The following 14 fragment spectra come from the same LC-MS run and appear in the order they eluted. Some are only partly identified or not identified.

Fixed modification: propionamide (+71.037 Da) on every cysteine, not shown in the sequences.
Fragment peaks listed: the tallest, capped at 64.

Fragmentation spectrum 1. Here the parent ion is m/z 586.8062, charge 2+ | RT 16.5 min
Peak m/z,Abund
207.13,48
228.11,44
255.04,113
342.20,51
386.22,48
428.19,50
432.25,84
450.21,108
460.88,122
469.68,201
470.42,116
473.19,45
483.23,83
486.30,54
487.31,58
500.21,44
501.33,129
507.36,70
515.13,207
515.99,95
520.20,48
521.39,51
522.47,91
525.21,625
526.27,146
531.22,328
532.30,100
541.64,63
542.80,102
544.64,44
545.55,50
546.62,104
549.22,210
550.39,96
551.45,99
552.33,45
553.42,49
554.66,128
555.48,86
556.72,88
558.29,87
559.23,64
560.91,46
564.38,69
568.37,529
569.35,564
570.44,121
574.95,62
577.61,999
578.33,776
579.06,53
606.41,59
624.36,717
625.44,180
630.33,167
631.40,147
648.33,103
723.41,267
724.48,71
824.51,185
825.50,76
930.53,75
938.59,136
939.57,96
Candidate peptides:
1) AYNTVVPHSGK	99%
Calculated mass: 1171.5986 Da | Error: -0.6 ppm | Bond coverage: 7 of 10 | Observed mass: 1171.598 Da
Fragment annotation: y4 (428.19); y5 (525.21); y6 (624.36); y7 (723.41); y8 (824.51); y9 (938.59); y9^2 (469.68); y10^2 (551.45); b4 (450.21); b5 (549.22); b6 (648.33); y5-H2O (507.36); y6-H2O (606.41); b4-H2O (432.25); b5-H2O (531.22); b6-H2O (630.33); a2 (207.13); parent-H2O^2 (577.61); y5 isotope (526.27); b5 isotope (550.39); y6 isotope (625.44); y7 isotope (724.48); y8 isotope (825.50); y9 isotope (939.57)

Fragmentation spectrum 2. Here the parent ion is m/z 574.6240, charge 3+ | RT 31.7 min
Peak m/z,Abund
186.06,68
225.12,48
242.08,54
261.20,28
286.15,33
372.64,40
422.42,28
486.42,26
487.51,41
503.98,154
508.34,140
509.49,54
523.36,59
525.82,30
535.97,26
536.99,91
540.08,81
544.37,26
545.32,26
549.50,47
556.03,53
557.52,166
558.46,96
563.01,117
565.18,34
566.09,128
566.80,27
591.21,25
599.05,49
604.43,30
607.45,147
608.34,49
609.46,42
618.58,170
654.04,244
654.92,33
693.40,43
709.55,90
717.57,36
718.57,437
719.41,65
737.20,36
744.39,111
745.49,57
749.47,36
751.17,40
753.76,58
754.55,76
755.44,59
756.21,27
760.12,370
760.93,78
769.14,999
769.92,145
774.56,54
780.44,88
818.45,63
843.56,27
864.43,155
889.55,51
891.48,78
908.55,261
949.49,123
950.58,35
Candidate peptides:
1) GKTEAYTQVHVFGER	99%
Calculated mass: 1720.8533 Da | Error: -1.8 ppm | Bond coverage: 11 of 14 | Observed mass: 1720.850 Da
Fragment annotation: y4 (508.34); y5 (607.45); y6 (744.39); y7 (843.56); y7^2 (422.42); y8^2 (486.42); y9^2 (536.99); y10^2 (618.58); y11^2 (654.04); y12^2 (718.57); y13^2 (769.14); b2 (186.06); b14^2 (774.56); y2-H2O (286.15); y13-H2O^2 (760.12); y4 isotope (509.49); y5 isotope (608.34); y6 isotope (745.49)

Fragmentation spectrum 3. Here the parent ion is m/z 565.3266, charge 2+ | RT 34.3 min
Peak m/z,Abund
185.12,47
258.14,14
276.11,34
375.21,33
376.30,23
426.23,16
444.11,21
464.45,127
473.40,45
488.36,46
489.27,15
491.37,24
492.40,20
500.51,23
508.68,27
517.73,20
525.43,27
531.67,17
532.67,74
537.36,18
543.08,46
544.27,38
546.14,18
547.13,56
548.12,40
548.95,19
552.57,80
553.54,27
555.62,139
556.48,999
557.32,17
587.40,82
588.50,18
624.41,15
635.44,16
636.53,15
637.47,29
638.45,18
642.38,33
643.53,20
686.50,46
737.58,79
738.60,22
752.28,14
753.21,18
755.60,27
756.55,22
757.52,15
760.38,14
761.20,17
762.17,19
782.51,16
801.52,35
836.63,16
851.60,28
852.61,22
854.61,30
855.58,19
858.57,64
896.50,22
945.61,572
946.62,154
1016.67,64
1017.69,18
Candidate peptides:
1) IASGDVVLVEK	99%
Calculated mass: 1128.6390 Da | Error: -0.3 ppm | Bond coverage: 9 of 10 | Observed mass: 1128.639 Da
Fragment annotation: y2 (276.11); y3 (375.21); y4 (488.36); y5 (587.40); y6 (686.50); y7 (801.52); y8 (858.57); y9 (945.61); y9^2 (473.40); y10 (1016.67); b2 (185.12); b5 (444.11); b7 (642.38); b8 (755.60); b9 (854.61); y9-H2O^2 (464.45); b6-H2O (525.43); b8-H2O (737.58); parent-H2O^2 (556.48); y4 isotope (489.27); y5 isotope (588.50); b8-H2O isotope (738.60); b9 isotope (855.58); y9 isotope (946.62); y10 isotope (1017.69)

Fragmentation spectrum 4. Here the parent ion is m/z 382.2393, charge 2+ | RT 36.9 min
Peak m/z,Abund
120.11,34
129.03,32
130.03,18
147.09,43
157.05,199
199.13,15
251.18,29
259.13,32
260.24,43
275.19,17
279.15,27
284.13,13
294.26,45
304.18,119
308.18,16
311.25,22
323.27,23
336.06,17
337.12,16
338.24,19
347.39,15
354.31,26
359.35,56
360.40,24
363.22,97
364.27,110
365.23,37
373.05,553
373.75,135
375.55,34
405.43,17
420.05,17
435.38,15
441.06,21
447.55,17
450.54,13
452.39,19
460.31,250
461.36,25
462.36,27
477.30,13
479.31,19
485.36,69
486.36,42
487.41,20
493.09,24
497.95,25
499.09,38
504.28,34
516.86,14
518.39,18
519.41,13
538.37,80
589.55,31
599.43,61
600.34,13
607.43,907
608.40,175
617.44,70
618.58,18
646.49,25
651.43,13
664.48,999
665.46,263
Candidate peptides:
1) VGFTVLK	99%
Calculated mass: 762.4640 Da | Error: +0.1 ppm | Bond coverage: 6 of 6 | Observed mass: 762.464 Da
Fragment annotation: y1 (147.09); y2 (260.24); y3 (359.35); y4 (460.31); y5 (607.43); y6 (664.48); b2 (157.05); b3 (304.18); b5 (504.28); b6 (617.44); y6-H2O (646.49); b6-H2O (599.43); parent-H2O^2 (373.05); immonium F (120.11); y4 isotope (461.36); b6-H2O isotope (600.34); y5 isotope (608.40); b6 isotope (618.58); y6 isotope (665.46)

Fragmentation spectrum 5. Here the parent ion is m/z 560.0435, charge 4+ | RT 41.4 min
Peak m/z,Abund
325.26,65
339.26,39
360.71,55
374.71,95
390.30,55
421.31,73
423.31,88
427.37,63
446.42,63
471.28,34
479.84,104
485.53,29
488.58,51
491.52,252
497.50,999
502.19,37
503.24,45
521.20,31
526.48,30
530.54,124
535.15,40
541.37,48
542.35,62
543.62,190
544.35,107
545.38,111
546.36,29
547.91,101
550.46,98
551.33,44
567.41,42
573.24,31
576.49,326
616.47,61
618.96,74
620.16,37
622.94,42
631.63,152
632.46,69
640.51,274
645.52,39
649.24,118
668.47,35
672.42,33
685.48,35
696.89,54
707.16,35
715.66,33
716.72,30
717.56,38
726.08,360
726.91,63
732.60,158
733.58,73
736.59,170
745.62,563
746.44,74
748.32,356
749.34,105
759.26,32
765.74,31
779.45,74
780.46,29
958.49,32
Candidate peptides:
1) KNMM[Oxidation]QVPLQGTTIPHDVVGR	70%
2) KNM[Oxidation]MQVPLQGTTIPHDVVGR	30%
The doubt is over which residue is modified.
Observed mass: 2236.145 Da
Fragment annotation (best match): y5 (545.38); y7 (779.45); y10^2 (547.91); y11^2 (576.49); y12^2 (640.51); y13^2 (696.89); y14^2 (745.62); y15^3 (530.54); b4 (521.20); b5 (649.24); b6 (748.32); b6^2 (374.71); b7^2 (423.31); b8 (958.49); b8^2 (479.84); y14-H2O^2 (736.59); b4-H2O (503.24); y14^3 or y9^2 (497.50); y5 isotope (546.36); b6 isotope (749.34); y7 isotope (780.46)

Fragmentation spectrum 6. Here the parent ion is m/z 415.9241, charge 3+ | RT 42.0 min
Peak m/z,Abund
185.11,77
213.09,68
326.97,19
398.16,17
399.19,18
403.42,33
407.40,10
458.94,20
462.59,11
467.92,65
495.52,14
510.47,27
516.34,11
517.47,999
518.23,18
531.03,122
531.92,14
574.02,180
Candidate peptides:
1) VLVEGINFVKK	90%
Calculated mass: 1244.7493 Da | Error: +1.0 ppm | Bond coverage: 4 of 10 | Observed mass: 1244.750 Da
Fragment annotation: y7^2 (403.42); y8^2 (467.92); y9^2 (517.47); y10^2 (574.02); b2 (213.09); y8-H2O^2 (458.94); a2 (185.11)

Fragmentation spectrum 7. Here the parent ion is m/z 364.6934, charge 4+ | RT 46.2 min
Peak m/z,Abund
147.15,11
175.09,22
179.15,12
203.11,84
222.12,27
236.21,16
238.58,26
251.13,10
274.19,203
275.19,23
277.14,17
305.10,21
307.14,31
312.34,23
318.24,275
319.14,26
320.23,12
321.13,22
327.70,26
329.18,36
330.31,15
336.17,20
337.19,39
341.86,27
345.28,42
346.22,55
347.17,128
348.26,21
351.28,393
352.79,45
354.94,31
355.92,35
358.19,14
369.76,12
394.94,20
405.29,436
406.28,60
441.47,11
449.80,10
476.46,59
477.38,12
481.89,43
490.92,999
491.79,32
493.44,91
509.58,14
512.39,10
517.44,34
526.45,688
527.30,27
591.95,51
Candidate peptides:
1) GKGDLSHWVAMVR	99%
Calculated mass: 1454.7453 Da | Error: -0.5 ppm | Bond coverage: 5 of 12 | Observed mass: 1454.744 Da
Fragment annotation: y1 (175.09); y2 (274.19); y3 (405.29); y3^2 (203.11); y8^2 (493.44); b9^2 (490.92); b10^2 (526.45); b10^3 (351.28); b11^2 (591.95); y3 isotope (406.28)

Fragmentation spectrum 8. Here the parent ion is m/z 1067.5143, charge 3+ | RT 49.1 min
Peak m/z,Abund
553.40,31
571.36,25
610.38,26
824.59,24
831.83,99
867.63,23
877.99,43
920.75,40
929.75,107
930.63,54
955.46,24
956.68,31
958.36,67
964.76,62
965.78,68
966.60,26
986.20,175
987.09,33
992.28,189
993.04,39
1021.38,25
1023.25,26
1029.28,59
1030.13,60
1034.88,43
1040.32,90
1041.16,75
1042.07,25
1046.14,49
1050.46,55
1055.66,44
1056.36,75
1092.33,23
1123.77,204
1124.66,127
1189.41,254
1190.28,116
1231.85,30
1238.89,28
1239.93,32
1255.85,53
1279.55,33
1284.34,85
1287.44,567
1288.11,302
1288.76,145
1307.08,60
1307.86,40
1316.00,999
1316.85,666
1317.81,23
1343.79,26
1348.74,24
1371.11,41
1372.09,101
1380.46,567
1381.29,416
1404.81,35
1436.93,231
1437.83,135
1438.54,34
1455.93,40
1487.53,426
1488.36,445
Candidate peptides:
1) VQTLEGPVMTSEAPVSFEKESSGATAATM[Oxidation]TK	99%
Calculated mass: 3199.5265 Da | Error: -1.7 ppm | Bond coverage: 9 of 30 | Observed mass: 3199.521 Da
Fragment annotation: y16^2 (831.83); y18^2 (929.75); y22^2 (1123.77); y23^2 (1189.41); y25^2 (1287.44); y26^2 (1316.00); y27^2 (1380.46); y28^2 (1436.93); y29^2 (1487.53); y29^3 (992.28); b5 (571.36); b8 (824.59); b9 (955.46); b13 (1343.79); b6-H2O (610.38); y29-H2O^3 or y29-NH3^3 (986.20)

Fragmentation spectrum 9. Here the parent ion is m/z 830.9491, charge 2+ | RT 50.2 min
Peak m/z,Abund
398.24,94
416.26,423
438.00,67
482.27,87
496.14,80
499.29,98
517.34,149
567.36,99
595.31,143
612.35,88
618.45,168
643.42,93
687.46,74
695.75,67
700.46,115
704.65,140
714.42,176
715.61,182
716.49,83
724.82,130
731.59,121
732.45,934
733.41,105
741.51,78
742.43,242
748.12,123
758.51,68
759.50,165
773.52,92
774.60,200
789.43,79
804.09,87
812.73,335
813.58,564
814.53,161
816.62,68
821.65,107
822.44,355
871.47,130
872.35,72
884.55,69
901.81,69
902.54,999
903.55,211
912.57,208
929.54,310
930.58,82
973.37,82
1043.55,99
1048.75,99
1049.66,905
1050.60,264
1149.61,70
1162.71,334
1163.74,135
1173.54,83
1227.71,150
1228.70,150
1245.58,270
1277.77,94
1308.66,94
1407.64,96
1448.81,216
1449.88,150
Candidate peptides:
1) IVGNDLFAVNTTPTAK	99%
Calculated mass: 1659.8832 Da | Error: +0.3 ppm | Bond coverage: 10 of 15 | Observed mass: 1659.884 Da
Fragment annotation: y4 (416.26); y5 (517.34); y6 (618.45); y7 (732.45); y9 (902.54); y10 (1049.66); y11 (1162.71); y12 (1277.77); y14 (1448.81); y15^2 (774.60); b5 (499.29); b6 (612.35); b7 (759.50); b9 (929.54); b10 (1043.55); b12 (1245.58); y7-H2O (714.42); y9-H2O (884.55); y13-H2O^2 (687.46); b5-NH3 (482.27); b6-NH3 (595.31); b7-H2O (741.51); b7-NH3 (742.43); b9-NH3 (912.57); b12-H2O (1227.71); y7 isotope (733.41); y9 isotope (903.55); b9 isotope (930.58); y10 isotope (1050.60); y11 isotope (1163.74); y14 isotope (1449.88)

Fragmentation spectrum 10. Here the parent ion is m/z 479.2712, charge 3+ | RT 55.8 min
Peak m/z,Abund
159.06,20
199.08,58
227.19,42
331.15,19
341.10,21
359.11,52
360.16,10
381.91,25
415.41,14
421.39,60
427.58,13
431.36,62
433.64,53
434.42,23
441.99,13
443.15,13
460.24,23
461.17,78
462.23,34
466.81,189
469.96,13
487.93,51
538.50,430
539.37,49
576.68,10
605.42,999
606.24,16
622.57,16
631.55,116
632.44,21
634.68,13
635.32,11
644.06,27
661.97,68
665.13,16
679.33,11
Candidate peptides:
1) LIGMFTEKDILR	99%
Calculated mass: 1434.7905 Da | Error: +0.9 ppm | Bond coverage: 3 of 11 | Observed mass: 1434.792 Da
Fragment annotation: y10^2 (605.42); y11^2 (661.97); b2 (227.19); b11^2 (631.55)

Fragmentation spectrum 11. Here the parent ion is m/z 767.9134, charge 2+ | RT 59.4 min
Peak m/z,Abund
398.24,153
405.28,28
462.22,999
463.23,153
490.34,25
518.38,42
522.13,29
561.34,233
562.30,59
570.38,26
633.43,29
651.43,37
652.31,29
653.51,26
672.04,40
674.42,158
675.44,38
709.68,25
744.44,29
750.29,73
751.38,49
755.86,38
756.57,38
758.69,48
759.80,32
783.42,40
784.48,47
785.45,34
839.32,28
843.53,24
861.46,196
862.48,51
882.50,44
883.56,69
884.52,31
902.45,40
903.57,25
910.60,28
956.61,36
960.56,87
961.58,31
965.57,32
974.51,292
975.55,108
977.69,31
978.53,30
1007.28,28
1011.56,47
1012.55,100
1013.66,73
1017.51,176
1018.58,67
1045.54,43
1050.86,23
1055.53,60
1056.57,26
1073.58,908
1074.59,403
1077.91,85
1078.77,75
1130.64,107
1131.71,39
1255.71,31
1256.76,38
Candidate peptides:
1) AYGLIDEVIVPAM[Oxidation]K	90%
Calculated mass: 1533.8113 Da | Error: +0.6 ppm | Bond coverage: 6 of 13 | Observed mass: 1533.812 Da
Fragment annotation: y4 (462.22); y5 (561.34); y6 (674.42); y8 (902.45); y9 (1017.51); y10 (1130.64); b4 (405.28); b5 (518.38); b6 (633.43); b8 (861.46); b9 (974.51); b10 (1073.58); b7-H2O (744.44); b8-H2O (843.53); b9-H2O (956.61); b10-H2O (1055.53); a5 (490.34); y4 isotope (463.23); y5 isotope (562.30); y6 isotope (675.44); b8 isotope (862.48); y8 isotope (903.57); b9 isotope (975.55); y9 isotope (1018.58); b10-H2O isotope (1056.57); b10 isotope (1074.59); y10 isotope (1131.71)

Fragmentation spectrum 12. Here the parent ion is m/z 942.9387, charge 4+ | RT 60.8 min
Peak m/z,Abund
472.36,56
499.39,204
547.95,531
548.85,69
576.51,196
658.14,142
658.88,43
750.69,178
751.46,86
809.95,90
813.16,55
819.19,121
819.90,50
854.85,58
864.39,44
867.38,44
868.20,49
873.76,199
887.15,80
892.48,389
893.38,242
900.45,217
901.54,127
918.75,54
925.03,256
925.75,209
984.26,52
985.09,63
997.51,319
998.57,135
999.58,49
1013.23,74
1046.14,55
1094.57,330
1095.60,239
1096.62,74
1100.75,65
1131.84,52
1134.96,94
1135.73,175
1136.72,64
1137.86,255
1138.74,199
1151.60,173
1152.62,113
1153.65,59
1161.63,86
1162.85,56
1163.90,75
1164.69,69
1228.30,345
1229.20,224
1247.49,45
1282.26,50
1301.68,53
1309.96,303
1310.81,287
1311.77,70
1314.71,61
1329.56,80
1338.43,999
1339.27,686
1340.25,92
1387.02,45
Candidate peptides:
1) FMELLEEIHGSGRPGEGQGPM[Oxidation]GEYGPPPSEDLPSR	75%
2) FM[Oxidation]ELLEEIHGSGRPGEGQGPMGEYGPPPSEDLPSR	15%
The doubt is over which residue is modified.
Observed mass: 3767.726 Da
Fragment annotation (best match): y4 (472.36); y8 (900.45); y9 (997.51); y9^2 (499.39); y10 (1094.57); y10^2 (547.95); y11 (1151.60); y11^2 (576.51); y12 (1314.71); y22^2 (1135.73); b7 (892.48); b19^2 (1013.23); b21^2 (1134.96); b23^2 (1228.30); b23^3 (819.19); b24^2 (1309.96); b24^3 (873.76); b25^2 (1338.43); b26^3 (925.03); b32^3 (1137.86); b25-NH3^2 or b25-H2O^2 (1329.56); b7 isotope (893.38); y9 isotope (998.57); y10 isotope (1095.60); y11 isotope (1152.62)

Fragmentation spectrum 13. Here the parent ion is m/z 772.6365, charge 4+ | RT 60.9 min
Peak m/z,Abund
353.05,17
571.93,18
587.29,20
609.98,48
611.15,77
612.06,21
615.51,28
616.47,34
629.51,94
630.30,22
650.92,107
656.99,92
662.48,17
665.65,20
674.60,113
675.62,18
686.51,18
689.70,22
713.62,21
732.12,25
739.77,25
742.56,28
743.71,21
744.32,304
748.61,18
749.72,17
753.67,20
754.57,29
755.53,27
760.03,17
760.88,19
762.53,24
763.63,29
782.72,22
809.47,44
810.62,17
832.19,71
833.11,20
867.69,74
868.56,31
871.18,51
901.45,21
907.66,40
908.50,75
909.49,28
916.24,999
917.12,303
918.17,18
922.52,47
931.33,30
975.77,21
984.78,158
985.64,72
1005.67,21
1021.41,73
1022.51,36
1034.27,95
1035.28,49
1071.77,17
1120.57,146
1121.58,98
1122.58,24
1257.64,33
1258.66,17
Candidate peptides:
1) DRDYINMIVHPAVTDEGTLIENRYPR	99%
Calculated mass: 3086.5244 Da | Error: -2.4 ppm | Bond coverage: 8 of 25 | Observed mass: 3086.517 Da
Fragment annotation: y10^2 (609.98); y11^2 (674.60); y14^2 (832.19); y15^2 (867.69); y16^2 (916.24); y17^2 (984.78); y17^3 (656.99); y18^2 (1034.27); b7 (908.50); b8 (1021.41); b9 (1120.57); b10 (1257.64); b10^2 (629.51); b15^2 (871.18); y17-H2O^3 (650.92); b7 isotope (909.49); b8 isotope (1022.51); b9 isotope (1121.58); b10 isotope (1258.66)

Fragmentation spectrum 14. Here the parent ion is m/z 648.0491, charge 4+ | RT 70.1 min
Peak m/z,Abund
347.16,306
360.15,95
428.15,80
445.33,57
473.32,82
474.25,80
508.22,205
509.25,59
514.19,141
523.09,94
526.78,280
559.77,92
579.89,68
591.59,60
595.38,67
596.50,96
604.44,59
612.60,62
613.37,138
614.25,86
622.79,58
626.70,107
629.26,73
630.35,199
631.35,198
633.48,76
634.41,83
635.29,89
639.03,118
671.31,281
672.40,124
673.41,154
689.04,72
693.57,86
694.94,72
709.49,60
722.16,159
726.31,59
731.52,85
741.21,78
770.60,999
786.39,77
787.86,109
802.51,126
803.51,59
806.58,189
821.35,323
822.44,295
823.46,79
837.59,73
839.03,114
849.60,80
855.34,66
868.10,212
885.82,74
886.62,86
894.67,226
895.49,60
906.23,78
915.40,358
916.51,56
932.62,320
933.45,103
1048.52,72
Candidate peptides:
1) ENLANALEGENFEINEMYPTYK	90%
Calculated mass: 2588.1741 Da | Error: -2.6 ppm | Bond coverage: 8 of 21 | Observed mass: 2588.167 Da
Fragment annotation: y4 (508.22); y5 (671.31); y6 (802.51); y9^2 (579.89); y14^2 (868.10); y15^2 (932.62); b4 (428.15); b6 (613.37); b7 (726.31); b8 (855.34); b16^2 (894.67); b6-H2O (595.38); y4 isotope (509.25); y5 isotope (672.40); y6 isotope (803.51)

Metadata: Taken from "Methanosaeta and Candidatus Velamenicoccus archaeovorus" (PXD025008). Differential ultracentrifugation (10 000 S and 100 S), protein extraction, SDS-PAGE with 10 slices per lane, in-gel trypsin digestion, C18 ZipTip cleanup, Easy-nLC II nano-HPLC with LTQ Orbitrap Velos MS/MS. Sample details: run type: fraction series; organism: Methanosaeta and Candidatus Velamenicoccus archaeovorus (enrichment culture); material: cells; medium: methanogenic medium with limonene as carbon source; extract: 10 000 S pellet (10kS cells); fraction: gel slice 10. The peptides result from digestion with trypsin. Instrument: LTQ Orbitrap Velos, CID. Low-resolution MS/MS; allow 0.5 m/z on fragment masses.